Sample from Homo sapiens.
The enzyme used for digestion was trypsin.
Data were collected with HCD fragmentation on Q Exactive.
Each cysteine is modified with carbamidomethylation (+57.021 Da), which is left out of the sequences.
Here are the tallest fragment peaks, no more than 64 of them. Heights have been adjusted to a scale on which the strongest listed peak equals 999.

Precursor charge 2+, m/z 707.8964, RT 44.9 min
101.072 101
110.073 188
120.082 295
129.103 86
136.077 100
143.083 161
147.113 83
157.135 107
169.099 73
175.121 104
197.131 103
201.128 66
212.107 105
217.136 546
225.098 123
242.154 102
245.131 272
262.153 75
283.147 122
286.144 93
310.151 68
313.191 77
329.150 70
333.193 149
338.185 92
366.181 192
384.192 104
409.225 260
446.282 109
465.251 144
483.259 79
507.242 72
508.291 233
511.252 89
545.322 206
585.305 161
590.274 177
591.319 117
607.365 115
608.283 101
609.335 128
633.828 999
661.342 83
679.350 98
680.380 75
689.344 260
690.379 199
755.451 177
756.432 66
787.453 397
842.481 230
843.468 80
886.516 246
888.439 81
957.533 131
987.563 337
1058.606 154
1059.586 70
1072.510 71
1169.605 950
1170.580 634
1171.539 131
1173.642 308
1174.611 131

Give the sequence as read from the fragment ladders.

The uncharged mass of the precursor at m/z 707.8964 (2+) is 1413.778 Da.

For the y series, read from the C-terminus and start from water plus a proton (19.018):
y1 175.121: +156.103 = R
y2 262.153: +87.032 = S
y3 333.193: +71.040 = A
y4 446.282: +113.089 = L/I
y(n) 787.453: +341.171 = a gap of unknown composition
y(n) 886.516: +99.063 = V
y(n) 987.563: +101.047 = T
y(n) 1058.606: +71.043 = A
y(n) 1173.642: +115.036 = D
Interval from the last y ion to the full peptide (MH+): 241.14 = a gap that could be L/I + Q

b series, N-terminal end first, starting from the mass of a proton (1.007):
b2 143.083: +142.076 = a gap consistent with A + A
b3 242.154: +99.071 = V

That gives [142.076 Da]VDATV[341.171 Da]LASR; these steps do not settle the rest. I and L are not distinguished.

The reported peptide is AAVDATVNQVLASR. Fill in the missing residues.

142.076 = AA (calculated 142.074)
341.171 = NQV (calculated 341.170)
Peptide mass: 1413.758 Da (calculated).

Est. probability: 99%
Peak identities: 787.45 (y7), 987.56 (y9), 1173.64 (y11), 245.13 (y2-NH3), 886.52 (y8), 143.08 (b2), 1058.61 (y10), 333.19 (y3), 446.28 (y4), 175.12 (y1), 242.15 (b3), 101.07 (imm. Q), 511.25 (b6-H2O), 262.15 (y2)